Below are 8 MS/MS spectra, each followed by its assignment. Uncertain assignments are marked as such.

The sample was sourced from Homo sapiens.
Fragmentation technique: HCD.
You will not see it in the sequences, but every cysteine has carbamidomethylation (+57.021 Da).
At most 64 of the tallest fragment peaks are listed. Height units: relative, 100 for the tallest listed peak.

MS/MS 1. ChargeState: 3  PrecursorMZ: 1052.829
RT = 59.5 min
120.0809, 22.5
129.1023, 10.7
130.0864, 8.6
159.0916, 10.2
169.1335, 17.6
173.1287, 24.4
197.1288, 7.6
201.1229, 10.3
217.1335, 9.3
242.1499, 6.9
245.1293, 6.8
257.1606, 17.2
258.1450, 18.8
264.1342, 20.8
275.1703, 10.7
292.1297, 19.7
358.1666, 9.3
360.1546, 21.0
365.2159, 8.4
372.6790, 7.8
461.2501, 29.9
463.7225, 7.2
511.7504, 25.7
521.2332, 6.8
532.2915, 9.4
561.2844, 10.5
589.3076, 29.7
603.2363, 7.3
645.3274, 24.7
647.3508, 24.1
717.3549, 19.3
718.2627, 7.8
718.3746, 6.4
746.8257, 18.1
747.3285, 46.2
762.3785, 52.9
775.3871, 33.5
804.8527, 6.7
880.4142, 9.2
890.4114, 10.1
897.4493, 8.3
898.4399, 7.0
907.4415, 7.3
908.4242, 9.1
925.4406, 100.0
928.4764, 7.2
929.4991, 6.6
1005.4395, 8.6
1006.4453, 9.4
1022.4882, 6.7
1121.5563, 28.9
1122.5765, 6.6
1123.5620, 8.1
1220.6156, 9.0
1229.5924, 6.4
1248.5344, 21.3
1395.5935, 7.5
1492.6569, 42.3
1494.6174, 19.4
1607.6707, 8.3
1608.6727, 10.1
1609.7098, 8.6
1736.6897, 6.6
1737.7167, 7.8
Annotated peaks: 275.17 [y(2) +QK], 461.25 [y(3) +W], 532.29 [y(4) +A], 589.31 [y(5) +G], 775.39 [y(6) +W], 890.41 [y(7) +D], 1005.44 [y(8) +D], 1248.53 [y(10) +DQ], 1395.59 [y(11) +F], 1492.66 [y(12) +P], 746.83 [y(12)++], 1607.67 [y(13) +D], 129.10 [y(1)-H2O], 130.09 [y(1)-NH3], 257.16 [y(2)-H2O], 258.15 [y(2)-NH3], 360.15 [internal DPF], 603.24 [internal PFDQD], 718.26 [internal PFDQDD], 120.08 [imm. F], 159.09 [imm. W], 1006.45 [y(8) iso1], 1608.67 [y(13) iso1]
Shortlist:
1. (carb)-KSFIKDYPVVSIEDPFDQDDWGAWQK, 0.90
Modifications: carbamylation on the N-terminus; Chemical formula: C146H206N34O45; Backbone bonds with an ion: 11 of 25

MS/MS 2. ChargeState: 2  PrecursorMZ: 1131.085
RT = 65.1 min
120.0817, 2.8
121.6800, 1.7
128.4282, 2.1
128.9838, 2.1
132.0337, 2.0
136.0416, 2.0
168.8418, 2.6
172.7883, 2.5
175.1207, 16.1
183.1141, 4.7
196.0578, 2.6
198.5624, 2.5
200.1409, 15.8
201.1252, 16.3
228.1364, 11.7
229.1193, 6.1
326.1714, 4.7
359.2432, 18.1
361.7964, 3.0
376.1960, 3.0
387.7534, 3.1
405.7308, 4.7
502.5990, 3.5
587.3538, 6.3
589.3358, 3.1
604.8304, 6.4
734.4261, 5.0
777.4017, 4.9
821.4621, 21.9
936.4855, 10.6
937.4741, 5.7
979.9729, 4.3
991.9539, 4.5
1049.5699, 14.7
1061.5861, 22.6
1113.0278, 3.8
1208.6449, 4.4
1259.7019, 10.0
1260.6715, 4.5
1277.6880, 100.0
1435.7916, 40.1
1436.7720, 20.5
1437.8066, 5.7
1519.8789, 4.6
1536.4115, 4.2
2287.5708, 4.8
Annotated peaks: 175.12 [y(1) +R], 359.24 [y(3) +LA], 587.35 [y(5) +LD], 734.43 [y(6) +F], 821.46 [y(7) +S], 936.49 [y(8) +D], 1049.57 [y(9) +L], 1277.69 [y(11) +EV], 201.13 [internal EV-CO], 229.12 [internal EV], 120.08 [imm. F]
Shortlist:
1. AAGSAENAPSKEVLDSFLDLAR, 0.90
Modifications: none; Chemical formula: C97H157N27O35; Backbone bonds with an ion: 8 of 21

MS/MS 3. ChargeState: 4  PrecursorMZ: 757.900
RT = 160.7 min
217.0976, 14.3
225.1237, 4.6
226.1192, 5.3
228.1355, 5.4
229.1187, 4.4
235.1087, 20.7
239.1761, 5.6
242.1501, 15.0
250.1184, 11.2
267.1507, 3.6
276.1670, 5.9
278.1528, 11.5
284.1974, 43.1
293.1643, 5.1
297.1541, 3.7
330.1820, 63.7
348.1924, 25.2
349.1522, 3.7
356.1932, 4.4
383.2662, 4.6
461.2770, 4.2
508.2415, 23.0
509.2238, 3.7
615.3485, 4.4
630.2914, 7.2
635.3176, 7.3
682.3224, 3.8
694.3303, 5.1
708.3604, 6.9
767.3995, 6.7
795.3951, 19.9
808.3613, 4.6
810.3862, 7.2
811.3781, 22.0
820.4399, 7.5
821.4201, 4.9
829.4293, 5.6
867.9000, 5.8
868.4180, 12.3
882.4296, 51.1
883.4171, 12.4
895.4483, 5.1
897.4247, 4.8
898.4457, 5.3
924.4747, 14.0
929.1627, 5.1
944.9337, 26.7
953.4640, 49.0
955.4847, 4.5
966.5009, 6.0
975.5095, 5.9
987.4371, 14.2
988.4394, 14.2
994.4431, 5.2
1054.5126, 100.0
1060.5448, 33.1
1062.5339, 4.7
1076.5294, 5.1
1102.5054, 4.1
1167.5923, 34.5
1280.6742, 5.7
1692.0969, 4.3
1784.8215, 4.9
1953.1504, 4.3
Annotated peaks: 278.15 [y(2) +MK], 508.24 [y(4) +TE], 708.36 [y(6) +SI], 795.40 [y(7) +S], 882.43 [y(8) +S], 953.46 [y(9) +A], 1054.51 [y(10) +T], 1167.59 [y(11) +L], 1280.67 [y(12) +L], 242.15 [b(2) +QL], 225.12 [b(2)-NH3], 330.18 [internal FSL-H2O], 348.19 [internal FSL], 461.28 [internal FSLL]
Shortlist:
1. QLERDAYVQALARFSLLTASSSITEMK, 0.90
Modifications: none; Chemical formula: C132H218N36O43S; Backbone bonds with an ion: 10 of 26

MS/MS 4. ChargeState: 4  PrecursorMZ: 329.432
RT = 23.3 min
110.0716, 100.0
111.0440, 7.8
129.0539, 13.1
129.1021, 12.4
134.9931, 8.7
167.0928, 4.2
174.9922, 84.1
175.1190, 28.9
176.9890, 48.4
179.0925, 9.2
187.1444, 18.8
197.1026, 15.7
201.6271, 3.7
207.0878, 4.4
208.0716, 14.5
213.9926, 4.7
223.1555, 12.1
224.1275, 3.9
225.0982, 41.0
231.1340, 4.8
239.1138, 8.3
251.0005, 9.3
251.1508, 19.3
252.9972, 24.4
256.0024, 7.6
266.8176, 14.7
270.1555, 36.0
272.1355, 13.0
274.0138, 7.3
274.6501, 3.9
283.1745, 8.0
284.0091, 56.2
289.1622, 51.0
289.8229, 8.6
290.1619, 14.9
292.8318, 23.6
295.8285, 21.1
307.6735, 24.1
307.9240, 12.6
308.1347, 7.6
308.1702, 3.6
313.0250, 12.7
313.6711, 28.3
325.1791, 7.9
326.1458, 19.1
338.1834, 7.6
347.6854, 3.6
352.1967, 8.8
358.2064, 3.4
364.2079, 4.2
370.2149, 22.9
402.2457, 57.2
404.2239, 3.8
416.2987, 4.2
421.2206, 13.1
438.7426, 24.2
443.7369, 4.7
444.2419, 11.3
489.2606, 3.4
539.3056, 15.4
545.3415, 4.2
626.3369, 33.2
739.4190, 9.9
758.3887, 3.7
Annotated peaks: 175.12 [y(1) +R], 289.16 [y(2) +N], 402.25 [y(3) +L], 201.63 [y(3)++], 539.31 [y(4) +H], 270.16 [y(4)++], 626.34 [y(5) +S], 313.67 [y(5)++], 739.42 [y(6) +L], 370.21 [y(6)++], 438.74 [y(7)++ +H], 292.83 [y(7)+++], 364.21 [y(9)+++ +TL], 307.67 [y(10)++++ +H], 225.10 [b(2) +SH], 326.15 [b(3) +T], 272.14 [y(2)-NH3], 207.09 [b(2)-H2O], 308.13 [b(3)-H2O], 421.22 [b(4)-H2O], 758.39 [b(7)-H2O], 197.10 [a(2)], 223.16 [internal LH-CO], 239.11 [internal HT], 251.15 [internal LH], 338.18 [internal HLS], 352.20 [internal HTL], 489.26 [internal HTLH], 110.07 [imm. H], 307.92 [y(10)++++ iso1]
Shortlist:
1. SHTLHLSHLNR, 0.99
Modifications: none; Chemical formula: C56H91N21O16; Backbone bonds with an ion: 10 of 10

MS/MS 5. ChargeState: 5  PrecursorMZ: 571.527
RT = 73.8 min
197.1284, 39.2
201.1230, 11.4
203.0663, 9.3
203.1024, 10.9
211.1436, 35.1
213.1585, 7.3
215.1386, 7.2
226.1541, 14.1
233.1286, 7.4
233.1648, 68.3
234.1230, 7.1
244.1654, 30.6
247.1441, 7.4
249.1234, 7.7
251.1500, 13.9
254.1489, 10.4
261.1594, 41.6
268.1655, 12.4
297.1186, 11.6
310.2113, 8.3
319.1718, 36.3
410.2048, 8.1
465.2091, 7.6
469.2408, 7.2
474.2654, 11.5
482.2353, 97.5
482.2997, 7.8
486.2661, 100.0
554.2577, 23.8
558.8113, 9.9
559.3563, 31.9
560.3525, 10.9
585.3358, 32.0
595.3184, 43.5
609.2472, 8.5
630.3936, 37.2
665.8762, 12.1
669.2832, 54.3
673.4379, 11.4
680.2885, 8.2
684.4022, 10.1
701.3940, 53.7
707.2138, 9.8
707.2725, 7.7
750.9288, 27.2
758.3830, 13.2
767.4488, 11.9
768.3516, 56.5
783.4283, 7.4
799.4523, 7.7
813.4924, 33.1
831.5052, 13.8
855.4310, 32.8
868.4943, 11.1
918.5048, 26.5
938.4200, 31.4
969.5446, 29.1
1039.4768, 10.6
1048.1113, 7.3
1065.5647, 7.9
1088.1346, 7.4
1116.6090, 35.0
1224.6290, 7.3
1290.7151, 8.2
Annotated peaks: 559.36 [y(5)], 630.39 [y(6) +A], 767.45 [y(7) +H], 868.49 [y(8) +T], 969.54 [y(9) +T], 1116.61 [y(10) +F], 558.81 [y(10)++], 665.88 [y(12)++ +TI], 701.39 [y(13)++ +A], 750.93 [y(14)++ +V], 799.45 [y(15)++ +P]
Shortlist:
1. GLCLCRARRLPVATIFTTHATLLGR, 0.90
Modifications: only the fixed ones; Chemical formula: C124H213N41O32S2; Backbone bonds with an ion: 10 of 24
Likely interfering peptide: IFTPLLHQIELEKPKPIPYIYGSR (5+, m/z 571.33): 261.16 [b(2)], 319.17 [y(3)], 482.24 [y(4)], 595.32 [y(5)], 758.38 [y(6)], 855.43 [y(7)], 1065.56 [y(9)], 1290.72 [y(11)]

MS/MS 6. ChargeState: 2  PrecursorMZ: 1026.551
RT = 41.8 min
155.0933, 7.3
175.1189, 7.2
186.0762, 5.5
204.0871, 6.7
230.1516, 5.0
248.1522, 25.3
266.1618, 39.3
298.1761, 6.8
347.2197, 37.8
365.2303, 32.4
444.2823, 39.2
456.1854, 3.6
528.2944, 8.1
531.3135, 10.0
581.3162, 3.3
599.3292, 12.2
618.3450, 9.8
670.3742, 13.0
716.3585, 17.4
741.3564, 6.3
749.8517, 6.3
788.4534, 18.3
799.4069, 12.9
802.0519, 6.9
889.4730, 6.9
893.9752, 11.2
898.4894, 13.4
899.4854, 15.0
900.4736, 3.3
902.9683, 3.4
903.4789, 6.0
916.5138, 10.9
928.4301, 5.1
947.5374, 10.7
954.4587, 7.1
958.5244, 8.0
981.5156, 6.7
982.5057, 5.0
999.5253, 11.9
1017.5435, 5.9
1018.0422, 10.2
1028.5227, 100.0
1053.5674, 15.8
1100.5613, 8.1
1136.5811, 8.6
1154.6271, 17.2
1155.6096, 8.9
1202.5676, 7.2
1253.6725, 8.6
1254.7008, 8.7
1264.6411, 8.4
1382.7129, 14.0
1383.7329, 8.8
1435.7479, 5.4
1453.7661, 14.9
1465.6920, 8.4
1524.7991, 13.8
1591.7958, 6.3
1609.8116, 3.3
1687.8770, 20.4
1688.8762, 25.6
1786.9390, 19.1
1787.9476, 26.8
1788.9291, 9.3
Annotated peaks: 1155.61 [y(10)], 1254.70 [y(11) +V], 1382.71 [y(12) +Q], 1453.77 [y(13) +A], 1524.80 [y(14) +A], 1687.88 [y(15) +Y], 1435.75 [y(13)-H2O], 1017.54 [p-H2O++], 1018.04 [p-NH3++], 1688.88 [y(15) iso1]
Shortlist:
1. HRAYAAQVVRVQ(deam)APLGEW, 0.35
2. HRAYAAQ(deam)VVRVQAPLGEW, 0.30
3. HRAYAAQVVRVQAPLGEW selected as M+1, 0.05

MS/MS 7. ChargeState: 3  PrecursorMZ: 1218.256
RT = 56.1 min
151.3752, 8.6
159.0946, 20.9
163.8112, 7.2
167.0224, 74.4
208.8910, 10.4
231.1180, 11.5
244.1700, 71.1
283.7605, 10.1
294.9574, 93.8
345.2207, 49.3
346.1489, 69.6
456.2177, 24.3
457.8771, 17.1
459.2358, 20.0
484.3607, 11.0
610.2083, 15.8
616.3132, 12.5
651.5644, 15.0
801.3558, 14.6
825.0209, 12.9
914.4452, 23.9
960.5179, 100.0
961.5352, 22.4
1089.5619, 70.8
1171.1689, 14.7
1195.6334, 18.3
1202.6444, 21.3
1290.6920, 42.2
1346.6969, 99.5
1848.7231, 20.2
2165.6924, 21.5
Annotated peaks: 244.17 [y(2) +PK], 345.22 [y(3) +T], 960.52 [y(8)], 1089.56 [y(9) +E], 1202.64 [y(10) +I], 1346.70 [y(12) +GS], 346.15 [internal VMD], 456.22 [internal PTQE], 459.24 [internal VMDL], 159.09 [imm. W]
Shortlist:
1. KVMDLPTQEPALGTTCYASGWGSIEPEEFLTPK, 0.60

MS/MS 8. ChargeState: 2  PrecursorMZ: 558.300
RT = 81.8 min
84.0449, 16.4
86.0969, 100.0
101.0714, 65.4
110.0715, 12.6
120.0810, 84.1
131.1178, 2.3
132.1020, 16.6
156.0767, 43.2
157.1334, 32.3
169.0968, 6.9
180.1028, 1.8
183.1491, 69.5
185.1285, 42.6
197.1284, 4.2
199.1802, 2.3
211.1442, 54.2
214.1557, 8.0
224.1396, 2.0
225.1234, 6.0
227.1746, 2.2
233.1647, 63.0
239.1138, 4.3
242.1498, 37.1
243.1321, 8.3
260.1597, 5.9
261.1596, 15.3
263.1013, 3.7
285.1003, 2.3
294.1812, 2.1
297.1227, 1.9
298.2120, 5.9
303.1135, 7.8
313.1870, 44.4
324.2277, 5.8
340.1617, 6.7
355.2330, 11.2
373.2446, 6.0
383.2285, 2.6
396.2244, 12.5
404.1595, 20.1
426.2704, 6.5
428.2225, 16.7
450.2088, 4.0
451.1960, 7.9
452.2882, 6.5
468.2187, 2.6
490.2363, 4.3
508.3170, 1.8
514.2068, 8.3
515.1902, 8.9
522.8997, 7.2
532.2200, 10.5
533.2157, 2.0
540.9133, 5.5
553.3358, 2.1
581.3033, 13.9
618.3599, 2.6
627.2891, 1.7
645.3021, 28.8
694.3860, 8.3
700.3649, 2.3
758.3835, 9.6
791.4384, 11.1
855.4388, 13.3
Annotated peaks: 156.08 [y(1) +H], 303.11 [y(2) +M(ox)], 404.16 [y(3) +T], 532.22 [y(4) +Q], 645.30 [y(5) +I], 758.38 [y(6) +L], 855.44 [y(7) +P], 428.22 [y(7)++], 261.16 [b(2) +LF], 239.11 [y(2)-CH4SO], 285.10 [y(2)-H2O], 340.16 [y(3)-CH4SO], 468.22 [y(4)-CH4SO], 514.21 [y(4)-H2O], 515.19 [y(4)-NH3], 581.30 [y(5)-CH4SO], 627.29 [y(5)-H2O], 694.39 [y(6)-CH4SO], 791.44 [y(7)-CH4SO], 396.22 [y(7)-CH4SO++], 233.16 [a(2)], 183.15 [internal PL-CO], 199.18 [internal LI-CO], 211.14 [internal PL], 214.16 [internal IQ-CO], 227.17 [internal LI], 242.15 [internal IQ], 324.23 [internal PLI], 355.23 [internal LIQ], 452.29 [internal PLIQ], 490.24 [internal IQTM(ox)], 553.34 [internal PLIQT], 700.36 [internal PLIQTM(ox)], 84.04 [imm. Q-NH3], 86.10 [imm. L/I], 101.07 [imm. Q], 110.07 [imm. H], 120.08 [imm. F]
Shortlist:
1. LFPLIQTM(ox)H, 0.99
Modifications: oxidation on M8; Chemical formula: C52H82N12O13S; Backbone bonds with an ion: 7 of 8